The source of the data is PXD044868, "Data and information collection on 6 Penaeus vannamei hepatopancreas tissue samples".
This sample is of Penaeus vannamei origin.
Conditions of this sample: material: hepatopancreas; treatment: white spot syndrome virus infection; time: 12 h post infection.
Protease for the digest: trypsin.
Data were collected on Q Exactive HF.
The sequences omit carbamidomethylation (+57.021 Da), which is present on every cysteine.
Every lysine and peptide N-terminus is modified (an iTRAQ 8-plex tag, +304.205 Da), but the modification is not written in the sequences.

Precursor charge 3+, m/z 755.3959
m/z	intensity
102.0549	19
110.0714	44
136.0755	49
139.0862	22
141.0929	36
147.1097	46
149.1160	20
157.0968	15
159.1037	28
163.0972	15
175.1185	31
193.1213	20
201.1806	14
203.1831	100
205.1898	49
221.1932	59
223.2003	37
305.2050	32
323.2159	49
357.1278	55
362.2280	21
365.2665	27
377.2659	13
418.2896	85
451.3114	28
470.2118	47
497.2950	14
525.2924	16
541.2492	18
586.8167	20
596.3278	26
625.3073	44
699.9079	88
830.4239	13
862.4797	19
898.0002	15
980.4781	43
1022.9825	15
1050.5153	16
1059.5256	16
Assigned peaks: {"136.08": "imm(Y)", "175.12": "y1", "362.23": "b1", "497.30": "a2", "525.29": "b2", "586.82": "y6²⁺", "596.33": "b3", "625.31": "y4", "830.42": "b5"}
Best candidate: GYAYAFDKDTYWR
Match confidence: very strong
Close rivals: none
Mass error: +6.0 ppm | Bonds covered: 7 of 12 | Cleavage: one end was not made by the enzyme | Order not fixed by the main ion series: Y4-A5, F6-D7, K8-D9, T10-W12